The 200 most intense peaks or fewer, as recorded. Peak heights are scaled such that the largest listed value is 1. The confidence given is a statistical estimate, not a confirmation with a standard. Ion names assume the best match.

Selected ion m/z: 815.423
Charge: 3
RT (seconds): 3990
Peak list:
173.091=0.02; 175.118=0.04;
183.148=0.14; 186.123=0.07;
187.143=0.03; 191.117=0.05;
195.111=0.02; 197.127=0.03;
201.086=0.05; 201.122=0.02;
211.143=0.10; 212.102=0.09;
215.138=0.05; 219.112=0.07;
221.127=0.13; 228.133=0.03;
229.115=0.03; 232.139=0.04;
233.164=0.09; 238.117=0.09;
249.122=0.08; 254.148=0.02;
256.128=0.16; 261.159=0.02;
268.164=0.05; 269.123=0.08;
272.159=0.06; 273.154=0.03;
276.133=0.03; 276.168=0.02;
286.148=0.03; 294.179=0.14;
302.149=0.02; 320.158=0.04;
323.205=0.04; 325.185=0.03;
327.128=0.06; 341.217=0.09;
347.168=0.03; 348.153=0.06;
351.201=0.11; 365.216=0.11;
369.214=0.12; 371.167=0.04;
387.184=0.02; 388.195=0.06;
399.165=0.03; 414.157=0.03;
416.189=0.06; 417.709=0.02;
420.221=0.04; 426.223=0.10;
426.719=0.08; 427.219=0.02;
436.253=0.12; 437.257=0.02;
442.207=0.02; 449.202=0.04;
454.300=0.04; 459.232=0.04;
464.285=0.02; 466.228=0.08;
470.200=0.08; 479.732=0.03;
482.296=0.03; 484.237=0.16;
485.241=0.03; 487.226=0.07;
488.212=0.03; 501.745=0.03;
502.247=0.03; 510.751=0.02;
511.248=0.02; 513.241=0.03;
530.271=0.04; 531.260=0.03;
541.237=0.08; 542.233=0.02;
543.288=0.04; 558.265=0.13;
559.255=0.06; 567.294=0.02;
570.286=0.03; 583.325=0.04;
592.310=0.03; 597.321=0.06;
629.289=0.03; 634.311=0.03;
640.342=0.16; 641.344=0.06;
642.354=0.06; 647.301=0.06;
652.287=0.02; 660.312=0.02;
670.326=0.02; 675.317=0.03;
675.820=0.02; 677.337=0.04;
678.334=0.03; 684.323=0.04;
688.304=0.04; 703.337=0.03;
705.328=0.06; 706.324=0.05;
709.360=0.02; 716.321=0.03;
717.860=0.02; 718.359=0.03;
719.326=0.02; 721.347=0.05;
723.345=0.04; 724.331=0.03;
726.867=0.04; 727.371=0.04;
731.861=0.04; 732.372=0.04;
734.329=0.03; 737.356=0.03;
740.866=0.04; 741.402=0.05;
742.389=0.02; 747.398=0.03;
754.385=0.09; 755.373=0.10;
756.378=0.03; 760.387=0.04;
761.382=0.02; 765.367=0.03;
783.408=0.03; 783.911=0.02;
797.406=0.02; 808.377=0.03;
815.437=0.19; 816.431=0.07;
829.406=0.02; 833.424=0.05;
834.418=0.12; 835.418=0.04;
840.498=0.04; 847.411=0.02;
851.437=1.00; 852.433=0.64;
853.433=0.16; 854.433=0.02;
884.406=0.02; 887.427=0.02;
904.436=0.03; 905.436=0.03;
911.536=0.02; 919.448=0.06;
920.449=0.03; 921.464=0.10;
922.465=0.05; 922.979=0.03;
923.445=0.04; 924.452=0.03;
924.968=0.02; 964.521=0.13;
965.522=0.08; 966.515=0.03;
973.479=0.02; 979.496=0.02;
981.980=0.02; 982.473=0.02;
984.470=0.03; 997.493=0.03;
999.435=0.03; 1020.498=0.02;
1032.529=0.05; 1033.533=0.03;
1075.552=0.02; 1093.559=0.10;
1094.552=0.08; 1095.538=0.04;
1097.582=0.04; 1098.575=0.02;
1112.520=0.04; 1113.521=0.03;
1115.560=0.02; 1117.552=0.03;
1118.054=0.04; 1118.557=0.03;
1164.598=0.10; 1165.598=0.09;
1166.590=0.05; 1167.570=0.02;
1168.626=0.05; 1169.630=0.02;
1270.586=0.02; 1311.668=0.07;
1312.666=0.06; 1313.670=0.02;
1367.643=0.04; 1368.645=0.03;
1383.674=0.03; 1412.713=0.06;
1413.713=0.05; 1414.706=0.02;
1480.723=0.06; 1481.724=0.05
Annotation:
294.179,y_2
365.216,y_3
436.253,y_4
583.325,y_5
640.342,y_6
754.385,y_7
851.437,y_8
426.223,y_8^2+
964.521,y_9
1093.559,y_10
1164.598,y_11
1311.668,y_12
1412.713,y_13
981.980,y_18^2+
1117.552,y_21^2+
211.143,b_2
268.164,b_3
369.214,b_4
482.296,b_5
597.321,b_6
760.387,b_7
847.411,b_8
904.436,b_9
1032.529,b_10
567.294,b_11^2+
1480.723,b_14
740.866,b_14^2+
797.406,b_15^2+
276.168,y_2-H2O
737.356,y_7-NH3
417.709,y_8-NH3^2+
1075.552,y_10-H2O
351.201,b_4-H2O
464.285,b_5-H2O
829.406,b_8-H2O
1115.560,b_11-H2O
731.861,b_14-H2O^2+
183.148,a_2
341.217,a_4
454.300,a_5
173.091,internal-AE-CO
186.123,internal-GK
187.143,internal-TI-CO
191.117,internal-FA-CO
197.127,internal-TI-H2O
201.086,internal-AE
201.122,internal-ID-CO
212.102,internal-PN
215.138,internal-TI
219.112,internal-FA
221.127,internal-TF-CO
229.115,internal-ID
238.117,internal-PGT-H2O
249.122,internal-TF
254.148,internal-GTI-H2O
256.128,internal-PGT
269.123,internal-PNG
272.159,internal-GTI
273.154,internal-SGK
276.133,internal-GFA
302.149,internal-TFA-H2O
320.158,internal-TFA
325.185,internal-IPN
347.168,internal-GFAA
348.153,internal-FAE
387.184,internal-GTID
416.189,internal-PNGF
449.202,internal-TFAE
484.237,internal-PGTID
487.226,internal-PNGFA
558.265,internal-PNGFAA
647.301,internal-PGTIDY
437.257,y_4 isotope
485.241,internal-PGTID isotope
641.344,y_6 isotope
852.433,y_8 isotope
853.433,y_8 2nd isotope
854.433,y_8 3rd isotope
905.436,b_9 isotope
965.522,y_9 isotope
982.473,y_18^2+ isotope
1033.533,b_10 isotope
1118.054,y_21^2+ isotope
1118.557,y_21^2+ 2nd isotope
1165.598,y_11 isotope
1312.666,y_12 isotope
1313.670,y_12 2nd isotope
1413.713,y_13 isotope
1414.706,y_13 2nd isotope
1481.724,b_14 isotope
ID: LPGTIDYSGKTFAEIPNGFAAFK (confidence 99%)
Modifications: none
Calculated monoisotopic mass: 2443.2424 Da
Matched intensity: 61%
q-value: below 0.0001
Observed mass: 2443.247 Da
Residues whose order the peaks leave open: L1-P2, F22-K23

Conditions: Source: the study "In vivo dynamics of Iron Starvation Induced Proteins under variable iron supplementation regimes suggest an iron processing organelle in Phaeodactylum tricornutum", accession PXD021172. Sample from Phaeodactylum tricornutum. Recorded for this sample: material: cells. Digestion protease: trypsin. Data acquired on Q Exactive Plus.